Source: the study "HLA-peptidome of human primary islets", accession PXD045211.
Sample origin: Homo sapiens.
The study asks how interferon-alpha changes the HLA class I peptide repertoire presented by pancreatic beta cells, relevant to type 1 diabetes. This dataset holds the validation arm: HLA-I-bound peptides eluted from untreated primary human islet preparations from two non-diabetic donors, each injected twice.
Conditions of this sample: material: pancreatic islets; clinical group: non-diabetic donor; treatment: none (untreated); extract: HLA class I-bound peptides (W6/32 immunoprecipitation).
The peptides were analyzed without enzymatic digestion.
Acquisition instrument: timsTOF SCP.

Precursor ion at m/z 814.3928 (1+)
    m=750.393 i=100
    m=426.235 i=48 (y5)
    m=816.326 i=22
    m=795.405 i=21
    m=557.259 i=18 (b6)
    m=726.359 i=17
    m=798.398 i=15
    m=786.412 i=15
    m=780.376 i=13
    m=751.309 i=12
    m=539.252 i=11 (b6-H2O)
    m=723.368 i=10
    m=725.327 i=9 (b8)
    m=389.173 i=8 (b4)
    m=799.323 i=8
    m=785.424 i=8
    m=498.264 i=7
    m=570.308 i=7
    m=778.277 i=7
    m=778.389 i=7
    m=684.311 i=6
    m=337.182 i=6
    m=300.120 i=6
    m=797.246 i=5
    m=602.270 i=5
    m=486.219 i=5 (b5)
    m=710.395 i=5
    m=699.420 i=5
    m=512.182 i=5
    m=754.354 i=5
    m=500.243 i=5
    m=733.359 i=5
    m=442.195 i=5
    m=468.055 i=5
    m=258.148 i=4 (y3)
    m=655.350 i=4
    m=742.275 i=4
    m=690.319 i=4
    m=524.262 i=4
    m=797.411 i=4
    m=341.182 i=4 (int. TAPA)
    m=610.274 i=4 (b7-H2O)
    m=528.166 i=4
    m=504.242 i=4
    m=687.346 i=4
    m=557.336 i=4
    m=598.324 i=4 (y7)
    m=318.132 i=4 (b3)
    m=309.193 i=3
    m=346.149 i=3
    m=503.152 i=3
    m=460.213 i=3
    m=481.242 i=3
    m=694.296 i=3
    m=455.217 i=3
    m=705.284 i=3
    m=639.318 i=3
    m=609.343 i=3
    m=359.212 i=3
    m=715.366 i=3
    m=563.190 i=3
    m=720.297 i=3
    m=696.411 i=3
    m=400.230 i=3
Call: SETAPAAPA
Assignment confidence: 0.99
Modifications: none
Elemental formula: C34H55N9O14
Monoisotopic mass: 813.3868 Da
Intensity explained: 22%
Bond coverage: 6 of 8
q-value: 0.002
Precursor neutral mass: 813.386 Da
Order taken from the database: S1-E2, A7-P8